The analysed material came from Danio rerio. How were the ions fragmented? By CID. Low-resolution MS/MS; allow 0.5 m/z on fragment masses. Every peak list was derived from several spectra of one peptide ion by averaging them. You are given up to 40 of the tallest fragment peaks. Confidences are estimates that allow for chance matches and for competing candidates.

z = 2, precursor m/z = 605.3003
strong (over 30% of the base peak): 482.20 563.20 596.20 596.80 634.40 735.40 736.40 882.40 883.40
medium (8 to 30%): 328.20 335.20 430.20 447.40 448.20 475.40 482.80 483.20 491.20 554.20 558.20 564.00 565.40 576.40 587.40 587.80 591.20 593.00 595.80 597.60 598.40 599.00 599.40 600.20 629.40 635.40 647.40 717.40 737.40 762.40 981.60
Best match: LDVFTADLC[+57.0215]R
Confidence in the match: 99%
Modifications: carbamidomethylation on C9 | Formula: C52H84N14O17S | Monoisotopic mass: 1208.5860 Da | Matched intensity: 60% | Order taken from the database: L1-D2, C9-R10
Peak identities:
| m/z | ion |
|---|---|
| 735.40 | y_6 |
| 596.20 | precursor-H2O^2 |
| 882.40 | y_7 |
| 563.20 | y_4 |
| 634.40 | y_5 |
| 883.40 | y_7 13C |
| 736.40 | y_6 13C |
| 448.20 | y_3 |
| 335.20 | y_2 |
| 430.20 | y_3-H2O |
| 762.40 | b_7 |
| 635.40 | y_5 13C |
| 576.40 | b_5 |
| 558.20 | b_5-H2O |
| 328.20 | b_3 |
| 447.40 | a_4 |
| 629.40 | b_6-H2O |
| 981.60 | y_8 |
| 647.40 | b_6 |
| 717.40 | y_6-H2O |
| 475.40 | b_4 |